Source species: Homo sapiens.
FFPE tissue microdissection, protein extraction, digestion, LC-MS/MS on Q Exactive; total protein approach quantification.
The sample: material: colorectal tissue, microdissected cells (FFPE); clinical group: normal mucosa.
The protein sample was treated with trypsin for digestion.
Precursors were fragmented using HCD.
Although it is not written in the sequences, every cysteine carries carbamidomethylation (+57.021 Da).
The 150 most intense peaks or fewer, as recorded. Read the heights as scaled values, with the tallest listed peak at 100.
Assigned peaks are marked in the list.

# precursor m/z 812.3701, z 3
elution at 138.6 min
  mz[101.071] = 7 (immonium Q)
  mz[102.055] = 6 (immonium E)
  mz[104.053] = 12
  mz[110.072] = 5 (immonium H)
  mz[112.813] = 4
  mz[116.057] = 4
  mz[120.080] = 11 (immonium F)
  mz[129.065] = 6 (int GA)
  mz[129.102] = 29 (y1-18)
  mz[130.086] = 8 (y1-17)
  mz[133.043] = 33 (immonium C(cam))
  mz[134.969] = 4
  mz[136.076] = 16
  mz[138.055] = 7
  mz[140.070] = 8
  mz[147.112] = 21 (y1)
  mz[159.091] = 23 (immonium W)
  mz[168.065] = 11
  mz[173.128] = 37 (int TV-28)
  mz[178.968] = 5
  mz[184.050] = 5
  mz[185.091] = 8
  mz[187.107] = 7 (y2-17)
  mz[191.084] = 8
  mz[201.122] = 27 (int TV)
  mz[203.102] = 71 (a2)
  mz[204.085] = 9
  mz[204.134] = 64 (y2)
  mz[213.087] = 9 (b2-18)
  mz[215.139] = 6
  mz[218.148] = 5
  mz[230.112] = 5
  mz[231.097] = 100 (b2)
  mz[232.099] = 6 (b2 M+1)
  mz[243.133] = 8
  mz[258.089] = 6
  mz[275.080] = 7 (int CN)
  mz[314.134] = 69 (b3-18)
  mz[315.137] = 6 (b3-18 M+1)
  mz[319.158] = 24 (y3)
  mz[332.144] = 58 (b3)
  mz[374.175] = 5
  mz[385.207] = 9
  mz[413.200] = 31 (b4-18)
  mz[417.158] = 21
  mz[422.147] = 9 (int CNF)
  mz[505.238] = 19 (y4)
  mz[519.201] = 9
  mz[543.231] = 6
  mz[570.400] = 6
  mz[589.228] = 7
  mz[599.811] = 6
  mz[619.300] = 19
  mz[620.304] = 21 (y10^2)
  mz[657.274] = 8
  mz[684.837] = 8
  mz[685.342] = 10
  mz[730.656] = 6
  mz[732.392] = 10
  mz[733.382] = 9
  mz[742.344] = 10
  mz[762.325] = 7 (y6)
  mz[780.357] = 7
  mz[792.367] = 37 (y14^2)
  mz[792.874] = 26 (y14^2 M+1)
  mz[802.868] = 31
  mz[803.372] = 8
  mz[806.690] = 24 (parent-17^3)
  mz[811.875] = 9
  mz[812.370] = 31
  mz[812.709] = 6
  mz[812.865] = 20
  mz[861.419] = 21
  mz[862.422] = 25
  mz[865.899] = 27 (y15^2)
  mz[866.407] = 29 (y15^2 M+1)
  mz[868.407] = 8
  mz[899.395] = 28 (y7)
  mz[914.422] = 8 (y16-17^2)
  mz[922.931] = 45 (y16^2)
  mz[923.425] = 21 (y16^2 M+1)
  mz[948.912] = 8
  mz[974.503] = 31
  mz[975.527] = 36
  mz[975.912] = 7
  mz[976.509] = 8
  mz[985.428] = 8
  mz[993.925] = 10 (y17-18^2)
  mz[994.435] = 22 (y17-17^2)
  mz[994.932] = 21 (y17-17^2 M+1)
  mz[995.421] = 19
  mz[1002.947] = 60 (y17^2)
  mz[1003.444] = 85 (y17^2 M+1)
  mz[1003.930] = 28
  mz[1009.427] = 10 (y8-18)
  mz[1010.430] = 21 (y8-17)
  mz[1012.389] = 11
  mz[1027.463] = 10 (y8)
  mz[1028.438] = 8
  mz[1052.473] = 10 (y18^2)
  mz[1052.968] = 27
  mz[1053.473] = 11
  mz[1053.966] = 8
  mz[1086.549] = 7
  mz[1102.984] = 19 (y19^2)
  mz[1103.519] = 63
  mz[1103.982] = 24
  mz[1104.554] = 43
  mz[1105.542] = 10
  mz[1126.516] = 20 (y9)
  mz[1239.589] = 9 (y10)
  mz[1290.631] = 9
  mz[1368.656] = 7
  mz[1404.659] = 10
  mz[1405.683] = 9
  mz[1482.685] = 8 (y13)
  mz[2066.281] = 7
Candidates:
1. TQ(+0.98)TVCNFTDGALVQHQEWDGK (0.99)
Elemental formula: C104H155N29O37S; Precursor error: +1.0 ppm; Bonds covered: 16 of 20; Observed mass: 2434.088 Da